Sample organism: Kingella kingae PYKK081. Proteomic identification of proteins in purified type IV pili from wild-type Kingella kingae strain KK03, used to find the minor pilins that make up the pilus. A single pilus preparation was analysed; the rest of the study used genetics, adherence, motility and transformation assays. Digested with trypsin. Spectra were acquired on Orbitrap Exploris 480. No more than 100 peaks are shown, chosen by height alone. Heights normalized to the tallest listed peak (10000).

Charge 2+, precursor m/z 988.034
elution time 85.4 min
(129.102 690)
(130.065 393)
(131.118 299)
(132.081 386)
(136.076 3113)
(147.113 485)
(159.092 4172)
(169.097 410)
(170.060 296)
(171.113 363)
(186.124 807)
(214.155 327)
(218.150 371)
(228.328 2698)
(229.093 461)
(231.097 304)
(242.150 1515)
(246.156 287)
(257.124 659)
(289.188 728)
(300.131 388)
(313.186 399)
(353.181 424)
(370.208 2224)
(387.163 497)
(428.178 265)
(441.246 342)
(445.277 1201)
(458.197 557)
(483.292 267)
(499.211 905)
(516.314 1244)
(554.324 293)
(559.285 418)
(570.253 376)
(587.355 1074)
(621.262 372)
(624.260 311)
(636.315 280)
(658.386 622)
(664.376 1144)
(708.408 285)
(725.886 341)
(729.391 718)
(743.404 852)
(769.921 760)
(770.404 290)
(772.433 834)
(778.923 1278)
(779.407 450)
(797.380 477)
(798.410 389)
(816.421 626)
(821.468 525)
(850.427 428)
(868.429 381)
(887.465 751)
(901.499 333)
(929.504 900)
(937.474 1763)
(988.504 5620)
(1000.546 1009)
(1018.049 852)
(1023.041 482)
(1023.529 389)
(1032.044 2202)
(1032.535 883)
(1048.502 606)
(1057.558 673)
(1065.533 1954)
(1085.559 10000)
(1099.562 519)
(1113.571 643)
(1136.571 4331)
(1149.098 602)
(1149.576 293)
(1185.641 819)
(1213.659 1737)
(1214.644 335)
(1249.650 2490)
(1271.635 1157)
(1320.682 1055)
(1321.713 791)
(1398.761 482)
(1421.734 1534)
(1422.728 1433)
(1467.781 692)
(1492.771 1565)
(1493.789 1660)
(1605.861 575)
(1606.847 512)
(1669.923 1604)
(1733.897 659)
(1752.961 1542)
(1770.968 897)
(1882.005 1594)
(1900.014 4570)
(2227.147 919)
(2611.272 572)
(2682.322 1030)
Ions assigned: [(214.155, "a2"), (242.150, "b2"), (246.156, "y2"), (257.124, "int(AQG)"), (313.186, "int(QIA)"), (353.181, "b3-NH3"), (370.208, "b3"), (441.246, "int(QQIA)"), (483.292, "b4"), (554.324, "b5"), (664.376, "y6"), (708.408, "b7-H2O"), (779.407, "y7"), (937.474, "y9"), (1048.502, "y10-NH3"), (1065.533, "y10"), (1136.571, "y11"), (1249.650, "y12"), (1320.682, "y13"), (1421.734, "y14"), (1422.728, "y14 13C"), (1492.771, "y15"), (1605.861, "y16"), (1733.897, "y17")]
Potential peptides:
#1 IQQIATAIAQGTDFASIAR: 99%
Mods: none; Calculated monoisotopic mass: 1974.0534 Da; Bond coverage: 12 of 18; Protein match: Peptidyl-prolyl cis-trans isomerase SurA (NCTC10529_00212, A0AAX2J157); Taxon: Kingella kingae